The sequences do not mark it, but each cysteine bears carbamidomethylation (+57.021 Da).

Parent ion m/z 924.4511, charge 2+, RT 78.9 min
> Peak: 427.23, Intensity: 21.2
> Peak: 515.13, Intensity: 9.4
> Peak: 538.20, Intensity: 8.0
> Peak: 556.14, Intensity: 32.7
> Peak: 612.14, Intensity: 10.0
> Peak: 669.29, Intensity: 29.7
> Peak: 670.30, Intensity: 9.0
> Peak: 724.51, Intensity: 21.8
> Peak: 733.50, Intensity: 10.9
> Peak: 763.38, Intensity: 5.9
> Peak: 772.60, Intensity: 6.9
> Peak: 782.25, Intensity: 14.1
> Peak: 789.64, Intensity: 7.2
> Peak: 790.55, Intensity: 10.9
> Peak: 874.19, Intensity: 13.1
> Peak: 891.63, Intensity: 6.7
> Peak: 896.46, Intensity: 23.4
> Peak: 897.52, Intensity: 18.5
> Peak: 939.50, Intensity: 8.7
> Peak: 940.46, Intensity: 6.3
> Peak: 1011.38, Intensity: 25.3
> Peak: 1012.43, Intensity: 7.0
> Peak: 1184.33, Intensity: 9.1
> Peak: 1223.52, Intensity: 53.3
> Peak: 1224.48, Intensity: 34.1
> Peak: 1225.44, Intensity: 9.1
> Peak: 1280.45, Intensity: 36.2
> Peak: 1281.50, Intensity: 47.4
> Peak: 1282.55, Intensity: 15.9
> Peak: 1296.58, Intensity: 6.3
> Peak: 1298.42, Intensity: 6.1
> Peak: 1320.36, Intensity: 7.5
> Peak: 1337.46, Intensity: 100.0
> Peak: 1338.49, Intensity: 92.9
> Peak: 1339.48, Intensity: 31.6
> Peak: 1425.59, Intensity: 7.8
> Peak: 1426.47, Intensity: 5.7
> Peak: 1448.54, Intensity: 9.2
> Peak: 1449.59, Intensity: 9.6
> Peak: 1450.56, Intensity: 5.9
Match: unidentified
Precursor neutral mass: 1846.888 Da

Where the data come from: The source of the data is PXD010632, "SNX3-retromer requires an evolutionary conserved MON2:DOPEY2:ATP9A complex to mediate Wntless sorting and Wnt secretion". Organism: Homo sapiens. Experimental condition: strain: RPE-1; material: cell lysate; extract: GFP nanotrap immunoprecipitation; silac channels: GFP (light), GFP-SNX3 (medium), GFP-SNX12 (heavy). Digestion was done with trypsin. Spectra from LTQ Orbitrap Velos, fragmentation method CID. Fragment tolerance: 0.5 m/z.